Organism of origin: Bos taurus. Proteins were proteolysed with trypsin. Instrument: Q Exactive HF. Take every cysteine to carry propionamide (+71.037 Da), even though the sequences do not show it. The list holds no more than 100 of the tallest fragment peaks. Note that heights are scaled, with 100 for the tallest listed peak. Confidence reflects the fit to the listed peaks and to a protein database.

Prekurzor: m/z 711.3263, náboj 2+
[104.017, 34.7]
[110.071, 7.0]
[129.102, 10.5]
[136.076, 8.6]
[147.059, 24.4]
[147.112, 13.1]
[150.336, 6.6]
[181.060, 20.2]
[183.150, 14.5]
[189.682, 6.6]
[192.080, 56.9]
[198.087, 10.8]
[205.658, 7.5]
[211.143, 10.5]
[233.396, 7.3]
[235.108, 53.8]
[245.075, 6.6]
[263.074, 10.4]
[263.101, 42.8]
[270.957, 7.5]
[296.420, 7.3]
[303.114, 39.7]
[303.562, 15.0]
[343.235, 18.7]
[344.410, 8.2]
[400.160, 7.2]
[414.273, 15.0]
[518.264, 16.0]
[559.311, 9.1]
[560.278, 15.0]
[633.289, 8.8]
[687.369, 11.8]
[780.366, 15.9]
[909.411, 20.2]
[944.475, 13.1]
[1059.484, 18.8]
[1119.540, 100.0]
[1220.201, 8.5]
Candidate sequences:
1. CQPIEFDATGNR (prob. 0.99)
Modified residues: only the fixed ones; Chemical formula: C59H92N18O21S; Theoretical neutral mass: 1420.6405 Da; Mass error: -1.7 ppm; Neutral mass: 1420.638 Da; Residues the ladder does not order: C1-Q2, A8-R12
Identified fragments:
a1: 147.059
b2: 303.114
b3: 400.160
y5: 518.264
y10++: 560.278
y6: 633.289
y7: 780.366
y8: 909.411
y10: 1119.540